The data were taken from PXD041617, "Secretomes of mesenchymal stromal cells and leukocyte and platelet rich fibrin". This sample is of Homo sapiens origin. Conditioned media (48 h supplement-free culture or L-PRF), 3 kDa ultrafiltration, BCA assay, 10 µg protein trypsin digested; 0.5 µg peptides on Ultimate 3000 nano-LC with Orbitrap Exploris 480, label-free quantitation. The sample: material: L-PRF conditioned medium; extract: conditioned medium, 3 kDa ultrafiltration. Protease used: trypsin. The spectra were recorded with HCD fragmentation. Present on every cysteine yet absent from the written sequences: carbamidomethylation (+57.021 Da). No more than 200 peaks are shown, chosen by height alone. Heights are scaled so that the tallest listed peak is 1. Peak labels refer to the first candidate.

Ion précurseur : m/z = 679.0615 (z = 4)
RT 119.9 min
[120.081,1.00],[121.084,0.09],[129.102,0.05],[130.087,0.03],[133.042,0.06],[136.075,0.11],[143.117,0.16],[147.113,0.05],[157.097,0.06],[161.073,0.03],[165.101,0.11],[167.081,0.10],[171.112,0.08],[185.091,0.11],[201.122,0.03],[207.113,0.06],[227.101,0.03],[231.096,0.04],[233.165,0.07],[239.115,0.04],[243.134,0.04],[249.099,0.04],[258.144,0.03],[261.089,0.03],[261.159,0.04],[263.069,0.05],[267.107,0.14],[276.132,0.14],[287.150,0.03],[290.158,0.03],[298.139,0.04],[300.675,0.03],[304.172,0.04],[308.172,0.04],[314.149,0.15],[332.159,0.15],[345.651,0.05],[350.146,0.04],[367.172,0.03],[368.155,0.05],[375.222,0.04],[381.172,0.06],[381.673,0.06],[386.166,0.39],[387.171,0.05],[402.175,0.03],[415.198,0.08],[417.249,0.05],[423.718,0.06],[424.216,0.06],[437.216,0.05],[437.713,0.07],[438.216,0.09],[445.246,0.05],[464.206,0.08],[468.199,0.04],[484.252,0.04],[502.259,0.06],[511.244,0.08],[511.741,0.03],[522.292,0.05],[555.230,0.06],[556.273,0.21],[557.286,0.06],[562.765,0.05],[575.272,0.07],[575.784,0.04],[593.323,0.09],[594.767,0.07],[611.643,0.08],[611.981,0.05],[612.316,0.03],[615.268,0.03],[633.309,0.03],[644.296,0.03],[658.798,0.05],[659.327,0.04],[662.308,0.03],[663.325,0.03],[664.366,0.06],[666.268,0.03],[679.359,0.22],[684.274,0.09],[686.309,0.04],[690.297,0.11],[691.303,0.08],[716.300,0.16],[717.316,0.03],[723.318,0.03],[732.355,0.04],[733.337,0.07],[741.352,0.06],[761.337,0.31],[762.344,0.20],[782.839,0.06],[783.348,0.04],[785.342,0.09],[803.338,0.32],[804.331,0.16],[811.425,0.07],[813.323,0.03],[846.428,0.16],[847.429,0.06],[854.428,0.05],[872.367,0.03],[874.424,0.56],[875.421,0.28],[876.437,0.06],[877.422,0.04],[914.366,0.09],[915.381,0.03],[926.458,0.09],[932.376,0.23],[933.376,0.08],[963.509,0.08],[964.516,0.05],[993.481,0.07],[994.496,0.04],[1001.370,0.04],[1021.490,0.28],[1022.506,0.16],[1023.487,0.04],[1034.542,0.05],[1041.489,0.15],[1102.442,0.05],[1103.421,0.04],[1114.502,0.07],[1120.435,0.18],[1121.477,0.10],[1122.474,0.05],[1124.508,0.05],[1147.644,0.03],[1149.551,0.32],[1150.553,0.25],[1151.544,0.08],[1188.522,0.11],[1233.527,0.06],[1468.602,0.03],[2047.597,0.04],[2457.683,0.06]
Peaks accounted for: 120.081 -> imm. F, 121.084 -> imm. F isotope, 133.042 -> imm. C(cam), 143.117 -> int LG-CO, 157.097 -> int PS-CO, 167.081 -> int PS-H2O, 171.112 -> int LG, 185.091 -> int PS, 227.101 -> int PE, 231.096 -> y2-H2O, 233.165 -> int LF-CO, 239.115 -> int HE-CO, 249.099 -> int HE-H2O, 261.089 -> int ME, 261.159 -> int LF, 267.107 -> int HE, 276.132 -> int FQ, 287.150 -> b2-NH3, 298.139 -> int PEA, 304.172 -> b2, 308.172 -> int GIH, 314.149 -> int PSF-H2O, 332.159 -> int PSF, 345.651 -> b5++, 368.155 -> y3-H2O, 381.172 -> b6++, 386.166 -> y3, 387.171 -> y3 isotope, 402.175 -> y7++, 437.216 -> int GIHE, 437.713 -> b7++, 445.246 -> int PSFL, 464.206 -> b3, 468.199 -> int CGIH, 511.244 -> b8++, 511.741 -> b8++ isotope, 556.273 -> y5, 575.272 -> b9++, 633.309 -> int PSFLGM, 658.798 -> b11-NH3++, 662.308 -> a5, 690.297 -> b5, 691.303 -> b5 isotope, 716.300 -> y6, 732.355 -> b12-NH3++, 733.337 -> a6, 761.337 -> b6, 762.344 -> b6 isotope, 782.839 -> y14++, 783.348 -> y14++ isotope, 803.338 -> y7, 846.428 -> a7, 847.429 -> a7 isotope, 874.424 -> b7, 875.421 -> b7 isotope, 914.366 -> y8-H2O, 932.376 -> y8, 933.376 -> y8 isotope, 1021.490 -> b8, 1102.442 -> y10-H2O, 1120.435 -> y10, 1149.551 -> b9, 1150.553 -> b9 isotope, 1233.527 -> y11
Best match: FRCPEALFQPSFLGMESCGIHET [near certain, 99%]
PTMs: only the fixed ones
Elemental formula: C119H177N31O36S3
Calculated monoisotopic mass: 2712.2135 Da
Error: +1.3 ppm
Explained intensity: 64%
Neutral mass: 2712.217 Da
Specificity: one end was not made by the enzyme